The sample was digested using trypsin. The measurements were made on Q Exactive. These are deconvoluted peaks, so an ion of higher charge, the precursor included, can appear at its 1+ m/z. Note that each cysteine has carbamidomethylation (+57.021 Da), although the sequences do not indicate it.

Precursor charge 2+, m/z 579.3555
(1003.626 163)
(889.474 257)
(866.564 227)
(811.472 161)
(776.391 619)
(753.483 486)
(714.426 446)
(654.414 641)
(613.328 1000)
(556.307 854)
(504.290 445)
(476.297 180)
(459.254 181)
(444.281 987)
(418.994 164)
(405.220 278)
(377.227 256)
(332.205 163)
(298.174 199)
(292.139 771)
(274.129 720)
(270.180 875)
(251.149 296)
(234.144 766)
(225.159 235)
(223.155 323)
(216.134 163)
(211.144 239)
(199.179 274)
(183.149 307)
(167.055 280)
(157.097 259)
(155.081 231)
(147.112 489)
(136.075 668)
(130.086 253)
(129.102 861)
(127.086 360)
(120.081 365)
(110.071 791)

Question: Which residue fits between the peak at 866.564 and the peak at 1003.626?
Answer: For a gap of 137.062, the match is histidine (H), with residue mass 137.059.

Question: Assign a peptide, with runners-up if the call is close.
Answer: GPHIVPLPISK (99%)

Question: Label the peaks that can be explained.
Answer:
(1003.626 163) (y9)
(889.474 257) (?)
(866.564 227) (y8)
(811.472 161) (b8)
(776.391 619) (?)
(753.483 486) (y7)
(714.426 446) (b7)
(654.414 641) (y6)
(613.328 1000) (?)
(556.307 854) (?)
(504.290 445) (b5)
(476.297 180) (a5)
(459.254 181) (?)
(444.281 987) (y4)
(418.994 164) (?)
(405.220 278) (b4)
(377.227 256) (a4)
(332.205 163) (?)
(298.174 199) (int(PIS))
(292.139 771) (b3)
(274.129 720) (b3-H2O)
(270.180 875) (y5-H2O^2)
(251.149 296) (int(HI))
(234.144 766) (y2)
(225.159 235) (?)
(223.155 323) (int(HI-CO))
(216.134 163) (y2-H2O)
(211.144 239) (int(PL))
(199.179 274) (?)
(183.149 307) (int(PL-CO))
(167.055 280) (?)
(157.097 259) (?)
(155.081 231) (b2)
(147.112 489) (y1)
(136.075 668) (?)
(130.086 253) (y1-NH3)
(129.102 861) (y1-H2O)
(127.086 360) (a2)
(120.081 365) (?)
(110.071 791) (immonium H)